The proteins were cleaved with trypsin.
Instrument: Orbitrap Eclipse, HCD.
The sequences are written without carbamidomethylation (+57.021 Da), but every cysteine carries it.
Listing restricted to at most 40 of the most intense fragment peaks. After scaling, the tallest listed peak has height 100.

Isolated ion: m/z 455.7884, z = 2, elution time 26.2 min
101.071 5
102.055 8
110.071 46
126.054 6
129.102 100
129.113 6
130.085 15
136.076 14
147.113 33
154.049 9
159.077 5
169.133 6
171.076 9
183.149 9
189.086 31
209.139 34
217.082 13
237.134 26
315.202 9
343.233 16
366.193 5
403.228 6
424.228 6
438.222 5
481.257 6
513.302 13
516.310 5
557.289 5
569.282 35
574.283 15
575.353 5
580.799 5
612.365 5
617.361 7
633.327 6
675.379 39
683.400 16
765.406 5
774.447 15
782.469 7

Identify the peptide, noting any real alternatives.
KVAVPTPAK
How sure: high, 99%

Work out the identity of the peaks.
  129.102 y1-18
  147.113 y1
  683.400 y7
  130.085 y1-17
  513.302 y5
  315.202 y3
  782.469 y8
  612.365 y6
Likely also present: HVFGQPVK [z=2] - b2 237.134, y3 343.233, b5 569.282, y6 675.379, y7 774.447